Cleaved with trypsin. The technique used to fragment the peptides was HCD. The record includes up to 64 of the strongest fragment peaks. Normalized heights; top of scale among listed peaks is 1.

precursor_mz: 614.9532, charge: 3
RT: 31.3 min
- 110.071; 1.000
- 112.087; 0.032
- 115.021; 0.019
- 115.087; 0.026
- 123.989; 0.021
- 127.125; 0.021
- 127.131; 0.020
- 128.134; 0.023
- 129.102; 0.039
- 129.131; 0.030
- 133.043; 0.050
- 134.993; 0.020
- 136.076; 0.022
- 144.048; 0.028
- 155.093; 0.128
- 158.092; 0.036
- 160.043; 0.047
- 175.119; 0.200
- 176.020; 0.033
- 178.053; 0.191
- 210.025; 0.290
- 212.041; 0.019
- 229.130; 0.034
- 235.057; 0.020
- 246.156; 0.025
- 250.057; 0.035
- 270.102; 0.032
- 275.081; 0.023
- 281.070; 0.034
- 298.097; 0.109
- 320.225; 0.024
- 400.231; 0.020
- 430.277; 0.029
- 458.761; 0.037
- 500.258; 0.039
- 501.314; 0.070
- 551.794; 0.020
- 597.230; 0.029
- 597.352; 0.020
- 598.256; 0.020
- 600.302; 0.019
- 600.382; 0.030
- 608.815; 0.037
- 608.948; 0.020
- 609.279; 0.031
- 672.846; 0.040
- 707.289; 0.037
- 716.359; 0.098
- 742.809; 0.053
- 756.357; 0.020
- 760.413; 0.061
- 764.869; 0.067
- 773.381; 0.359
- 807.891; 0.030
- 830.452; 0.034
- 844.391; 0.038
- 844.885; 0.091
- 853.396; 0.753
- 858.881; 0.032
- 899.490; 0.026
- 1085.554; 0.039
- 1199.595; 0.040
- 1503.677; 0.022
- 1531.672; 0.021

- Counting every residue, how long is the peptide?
  Number of residues: 16.

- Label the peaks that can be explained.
  175.119 = y1 +R, 246.156 = y2 +A, 430.277 = y4 +AL, 501.314 = y5 +A, 600.382 = y6 +V, 760.413 = y7 +C[+57.0215], 458.761 = y8²⁺ +R, 551.794 = y10²⁺ +GE, 608.815 = y11²⁺ +N, 672.846 = y12²⁺ +Q, 716.359 = y13²⁺ +S, 773.381 = y14²⁺ +N, 853.396 = y15²⁺ +C[+57.0215], 298.097 = b2 +HC[+57.0215], 707.289 = b12²⁺, 742.809 = b13²⁺ +A, 158.092 = y1-NH3, 229.130 = y2-NH3, 899.490 = y8-NH3, 1085.554 = y10-NH3, 1199.595 = y11-NH3, 600.302 = y11-NH3²⁺, 764.869 = y14-NH3²⁺, 844.391 = y15-H2O²⁺, 844.885 = y15-NH3²⁺, 270.102 = a2, 608.948 = p-H2O³⁺, 609.279 = p-NH3³⁺, 275.081 = C[+57.0215]N internal, 110.071 = immonium H, 112.087 = immonium R-NH3, 133.043 = immonium C(cam)

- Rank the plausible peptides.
  HC[+57.0215]NSQNGERC[+57.0215]VAALAR 99%